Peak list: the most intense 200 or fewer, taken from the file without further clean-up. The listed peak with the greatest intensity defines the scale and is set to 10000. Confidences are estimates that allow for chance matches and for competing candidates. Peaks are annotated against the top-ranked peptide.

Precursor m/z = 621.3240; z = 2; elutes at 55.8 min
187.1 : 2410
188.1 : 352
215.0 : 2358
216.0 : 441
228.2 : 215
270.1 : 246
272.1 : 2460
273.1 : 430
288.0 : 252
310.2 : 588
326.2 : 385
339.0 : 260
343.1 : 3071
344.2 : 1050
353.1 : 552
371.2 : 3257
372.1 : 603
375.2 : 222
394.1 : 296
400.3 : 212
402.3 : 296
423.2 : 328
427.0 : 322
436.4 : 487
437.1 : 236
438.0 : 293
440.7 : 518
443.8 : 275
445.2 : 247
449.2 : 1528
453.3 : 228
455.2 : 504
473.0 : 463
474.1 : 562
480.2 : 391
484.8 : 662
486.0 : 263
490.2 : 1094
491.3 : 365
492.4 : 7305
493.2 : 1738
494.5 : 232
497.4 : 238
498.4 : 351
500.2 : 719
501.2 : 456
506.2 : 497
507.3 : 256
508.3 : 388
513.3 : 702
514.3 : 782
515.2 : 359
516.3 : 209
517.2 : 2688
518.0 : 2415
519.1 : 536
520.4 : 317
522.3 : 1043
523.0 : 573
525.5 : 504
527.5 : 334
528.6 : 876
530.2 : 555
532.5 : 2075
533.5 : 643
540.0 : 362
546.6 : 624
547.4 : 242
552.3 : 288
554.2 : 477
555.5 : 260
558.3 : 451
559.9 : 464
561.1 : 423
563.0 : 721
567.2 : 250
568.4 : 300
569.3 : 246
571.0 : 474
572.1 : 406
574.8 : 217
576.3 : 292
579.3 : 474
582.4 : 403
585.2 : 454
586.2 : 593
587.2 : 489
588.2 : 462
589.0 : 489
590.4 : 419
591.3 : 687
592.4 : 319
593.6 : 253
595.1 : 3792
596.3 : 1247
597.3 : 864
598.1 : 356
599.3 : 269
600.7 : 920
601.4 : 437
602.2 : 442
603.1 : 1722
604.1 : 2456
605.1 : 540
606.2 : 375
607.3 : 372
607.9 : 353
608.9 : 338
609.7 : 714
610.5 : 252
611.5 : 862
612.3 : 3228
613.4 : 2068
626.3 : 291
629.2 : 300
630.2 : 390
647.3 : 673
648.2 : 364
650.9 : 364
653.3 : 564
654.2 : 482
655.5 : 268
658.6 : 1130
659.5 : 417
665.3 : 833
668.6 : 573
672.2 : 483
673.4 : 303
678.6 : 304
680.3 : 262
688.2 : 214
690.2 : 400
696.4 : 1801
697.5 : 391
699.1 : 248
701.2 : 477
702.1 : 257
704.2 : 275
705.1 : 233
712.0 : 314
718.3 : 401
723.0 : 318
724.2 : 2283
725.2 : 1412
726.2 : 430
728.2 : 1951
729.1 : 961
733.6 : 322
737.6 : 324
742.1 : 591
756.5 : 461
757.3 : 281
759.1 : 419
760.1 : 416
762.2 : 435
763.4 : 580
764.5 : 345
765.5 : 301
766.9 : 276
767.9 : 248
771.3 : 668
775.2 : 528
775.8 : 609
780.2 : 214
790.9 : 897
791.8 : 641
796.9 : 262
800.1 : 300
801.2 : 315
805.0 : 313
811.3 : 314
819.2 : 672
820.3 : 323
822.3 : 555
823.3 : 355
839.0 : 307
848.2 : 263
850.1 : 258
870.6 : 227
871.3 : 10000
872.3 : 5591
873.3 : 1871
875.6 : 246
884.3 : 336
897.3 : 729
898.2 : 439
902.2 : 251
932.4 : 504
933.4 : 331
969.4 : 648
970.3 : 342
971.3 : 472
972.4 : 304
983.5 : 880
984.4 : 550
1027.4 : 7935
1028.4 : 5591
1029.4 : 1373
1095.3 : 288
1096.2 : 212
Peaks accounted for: 310.2 y2+ +YK | 423.2 y3+ +I | 480.2 y4+ +G | 595.1 y5+ +N[+0.9840] | 724.2 y6+ +E | 871.3 y7+ +F | 1027.4 y9+ +GV | 215.0 b2+ +TL | 272.1 b3+ +G | 371.2 b4+ +V | 647.3 b6+ +FE | 932.4 b9+ +N[+0.9840]GI | 353.1 b4-H2O+ | 500.2 b5-H2O+ | 801.2 b8-H2O+ | 187.1 a2+ | 343.1 a4+ | 490.2 a5+ | 612.3 prec-H2O++ | 372.1 b4+ isotope | 596.3 y5+ isotope | 648.2 b6+ isotope | 872.3 y7+ isotope | 933.4 b9+ isotope | 1028.4 y9+ isotope
Best candidate: TLGVFEN[+0.9840]GIYK (confidence 0.98)
Modifications: deamidation on N7
Theoretical neutral mass: 1240.6340 Da
Intensity explained: 37%
Observed mass: 1240.633 Da

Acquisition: Digestion of the proteins employed trypsin. Fragmented by CID. Fragment masses are of low resolution, good to about 0.5 m/z.